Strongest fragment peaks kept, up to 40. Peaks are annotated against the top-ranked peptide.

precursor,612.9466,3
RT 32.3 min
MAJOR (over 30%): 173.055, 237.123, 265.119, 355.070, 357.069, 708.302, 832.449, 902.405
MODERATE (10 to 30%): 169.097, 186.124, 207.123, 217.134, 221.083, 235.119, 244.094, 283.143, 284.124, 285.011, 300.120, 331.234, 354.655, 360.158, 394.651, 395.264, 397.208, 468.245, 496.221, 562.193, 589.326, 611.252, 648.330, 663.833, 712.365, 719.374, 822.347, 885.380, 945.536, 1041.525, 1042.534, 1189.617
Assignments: y4 (496.221), y5 (611.252), y6 (708.302), y6 2+ (354.655), y7 (822.347), b2 (173.055), b3 (244.094), b9 (902.405), b9-NH3 (885.380), internal PDS (300.120)
Ranking:
#1 DGANGKPFDINPDSMMK (90%)
Elemental formula: C77H121N21O27S2
Calculated monoisotopic mass: 1835.8182 Da
Intensity explained: 28%
Precursor neutral mass: 1835.818 Da

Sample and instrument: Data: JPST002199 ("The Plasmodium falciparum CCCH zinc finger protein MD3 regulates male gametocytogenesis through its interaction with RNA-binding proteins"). Sample details: organism: Plasmodium falciparum. Enzyme: trypsin. Peptides were fragmented with HCD.